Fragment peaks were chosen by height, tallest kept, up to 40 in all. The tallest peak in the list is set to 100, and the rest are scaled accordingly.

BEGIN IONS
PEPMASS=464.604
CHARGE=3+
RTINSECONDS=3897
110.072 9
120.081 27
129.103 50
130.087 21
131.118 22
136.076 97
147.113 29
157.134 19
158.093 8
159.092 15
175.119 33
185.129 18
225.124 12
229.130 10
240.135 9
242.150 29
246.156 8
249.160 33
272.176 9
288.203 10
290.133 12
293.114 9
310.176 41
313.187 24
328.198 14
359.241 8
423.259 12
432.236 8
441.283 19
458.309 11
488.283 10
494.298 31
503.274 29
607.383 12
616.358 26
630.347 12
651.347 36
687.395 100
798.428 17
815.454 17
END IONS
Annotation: {"129.103": "y1-H2O", "130.087": "y1-NH3", "136.076": "Imm-Y", "147.113": "y1", "240.135": "b2-NH3", "310.176": "y2", "313.187": "int QAL", "328.198": "b3", "423.259": "y3", "441.283": "b4", "494.298": "y4", "607.383": "y5"}
Proposed sequence: KQALQDTLALYK
Certainty: 0.99
Modifications: none
Matched intensity: 39%
Bonds covered: 7 of 11
Protein: Spectrin beta chain, non-erythrocytic 1 (Sptbn1, Q62261)
Location: 842-853
Order not fixed by the main ion series: K1-A3, Q5-T7

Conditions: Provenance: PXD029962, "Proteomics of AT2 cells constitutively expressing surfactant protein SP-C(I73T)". The sample was prepared from Mus musculus. Sample conditions: strain: C57BL/6J; material: isolated lung alveolar type 2 cells; genotype: wild type (WT/CreERT). Digestion enzyme: trypsin. Instrument: Q Exactive HF; fragmentation: HCD.